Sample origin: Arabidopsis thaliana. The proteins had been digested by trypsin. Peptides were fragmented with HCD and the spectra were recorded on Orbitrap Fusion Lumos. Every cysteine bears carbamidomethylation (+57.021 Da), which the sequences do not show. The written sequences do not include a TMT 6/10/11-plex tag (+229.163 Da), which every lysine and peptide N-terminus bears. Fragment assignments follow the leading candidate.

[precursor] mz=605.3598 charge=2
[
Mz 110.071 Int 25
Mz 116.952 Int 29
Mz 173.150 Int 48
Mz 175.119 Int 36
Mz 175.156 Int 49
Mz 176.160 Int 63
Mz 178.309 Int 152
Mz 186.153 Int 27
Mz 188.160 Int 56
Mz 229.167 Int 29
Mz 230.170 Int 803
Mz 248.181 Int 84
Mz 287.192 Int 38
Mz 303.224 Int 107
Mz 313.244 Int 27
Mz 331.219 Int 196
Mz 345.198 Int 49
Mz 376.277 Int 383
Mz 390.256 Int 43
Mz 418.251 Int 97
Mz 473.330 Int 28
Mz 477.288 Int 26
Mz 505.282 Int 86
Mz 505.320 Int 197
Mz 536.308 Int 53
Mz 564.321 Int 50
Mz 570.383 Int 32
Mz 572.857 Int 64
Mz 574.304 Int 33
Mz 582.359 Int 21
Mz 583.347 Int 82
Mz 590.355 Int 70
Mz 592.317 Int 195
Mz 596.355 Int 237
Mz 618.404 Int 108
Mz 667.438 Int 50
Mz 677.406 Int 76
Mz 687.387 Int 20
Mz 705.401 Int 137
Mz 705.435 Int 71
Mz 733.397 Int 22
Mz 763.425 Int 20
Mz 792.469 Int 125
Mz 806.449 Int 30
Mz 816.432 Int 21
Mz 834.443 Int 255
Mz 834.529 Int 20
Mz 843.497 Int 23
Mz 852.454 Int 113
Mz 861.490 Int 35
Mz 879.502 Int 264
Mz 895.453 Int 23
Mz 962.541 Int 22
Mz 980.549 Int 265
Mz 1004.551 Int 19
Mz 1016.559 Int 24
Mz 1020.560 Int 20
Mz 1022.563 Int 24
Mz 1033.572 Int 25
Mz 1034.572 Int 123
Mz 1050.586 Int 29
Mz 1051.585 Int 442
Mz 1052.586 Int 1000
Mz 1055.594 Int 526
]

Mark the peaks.
| m/z | ion |
|---|---|
| 376.277 | y1 +K |
| 505.320 | y2 +E |
| 618.404 | y3 +I |
| 705.435 | y4 +S |
| 792.469 | y5 +S |
| 879.502 | y6 +S |
| 331.219 | b1 +T |
| 418.251 | b2 +S |
| 505.282 | b3 +S |
| 592.317 | b4 +S |
| 705.401 | b5 +I |
| 834.443 | b6 +E |
| 861.490 | y6-H2O |
| 574.304 | b4-H2O |
| 687.387 | b5-H2O |
| 816.432 | b6-H2O |
| 303.224 | a1 |
| 390.256 | a2 |
| 477.288 | a3 |
| 564.321 | a4 |
| 677.406 | a5 |
| 806.449 | a6 |
| 596.355 | prec-H2O²⁺ |
| 230.170 | intact tag |

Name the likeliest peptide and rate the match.
* TSSSIEK (confidence 99%)

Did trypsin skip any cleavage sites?
The peptide contains none.

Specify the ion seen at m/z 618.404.
You are looking at y3 at m/z 618.404, which corresponds to the last 3 residues (IEK), charge 1+.